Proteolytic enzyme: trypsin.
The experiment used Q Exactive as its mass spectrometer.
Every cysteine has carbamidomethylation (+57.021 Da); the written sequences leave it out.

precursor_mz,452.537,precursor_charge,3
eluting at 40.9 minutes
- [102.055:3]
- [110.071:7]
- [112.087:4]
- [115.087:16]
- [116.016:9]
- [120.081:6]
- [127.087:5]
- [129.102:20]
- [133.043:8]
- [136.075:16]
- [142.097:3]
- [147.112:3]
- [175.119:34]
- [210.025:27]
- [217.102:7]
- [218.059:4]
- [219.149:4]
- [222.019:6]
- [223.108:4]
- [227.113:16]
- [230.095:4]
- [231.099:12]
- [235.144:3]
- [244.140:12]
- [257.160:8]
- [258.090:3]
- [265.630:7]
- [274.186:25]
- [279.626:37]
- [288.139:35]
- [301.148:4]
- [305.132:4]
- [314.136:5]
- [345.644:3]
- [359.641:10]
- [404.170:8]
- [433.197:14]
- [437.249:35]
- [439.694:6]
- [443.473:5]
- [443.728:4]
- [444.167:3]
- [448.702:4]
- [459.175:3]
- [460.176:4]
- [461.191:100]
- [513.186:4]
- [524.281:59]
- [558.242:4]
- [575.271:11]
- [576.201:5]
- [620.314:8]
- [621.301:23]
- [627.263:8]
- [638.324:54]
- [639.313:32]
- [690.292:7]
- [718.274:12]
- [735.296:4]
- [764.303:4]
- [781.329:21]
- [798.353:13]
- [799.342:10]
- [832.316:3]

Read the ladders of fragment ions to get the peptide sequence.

Precursor m/z 452.537 at 3+ works out to 1354.589 Da neutral mass.

The y series is read from the C-terminus and starts from water plus a proton (19.018):
y1 175.119: +156.101 = R
y2 274.186: +99.067 = V
y3 437.249: +163.063 = Y
y4 524.281: +87.032 = S
y5 638.324: +114.043 = N
y6 798.353: +160.029 = C(+57.02)
Interval from the last y ion to the full peptide (MH+): 557.24 = a stretch of undetermined residues

With a proton (1.007) as the starting point, the b ladder from the N-terminus reads:
b2 244.140: +243.133 = a mass that would fit D + K, or R + S
b3 404.170: +160.030 = C(+57.02)
b4 461.191: +57.021 = G
b5 558.242: +97.051 = P
b6 718.274: +160.032 = C(+57.02)
b7 832.316: +114.042 = N

From these steps alone: <243.133>CGPCNSYVR.

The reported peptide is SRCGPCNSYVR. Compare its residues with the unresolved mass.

SR weighs 243.133, for the gap of 243.133.
Total: 1354.587 Da calculated, 1354.589 Da from the precursor.

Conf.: firm, 99%
Peak assignments:
ion	m/z
immonium R-NH3	112.087
immonium C(cam)	133.043
immonium Y	136.075
y1	175.119
internal-CG	218.059
b2-NH3	227.113
internal-PC-CO	230.095
b4^2+	231.099
b2	244.140
y2-NH3	257.160
internal-PC	258.090
y2	274.186
b5^2+	279.626
b6^2+	359.641
b3	404.170
a4	433.197
y3	437.249
y7-NH3^2+	439.694
b4-NH3	444.167
b8^2+	460.176
b4	461.191
y4	524.281
b5	558.242
y5-H2O	620.314
y5-NH3	621.301
y5	638.324
b6	718.274
y6-NH3	781.329
y6	798.353
b7	832.316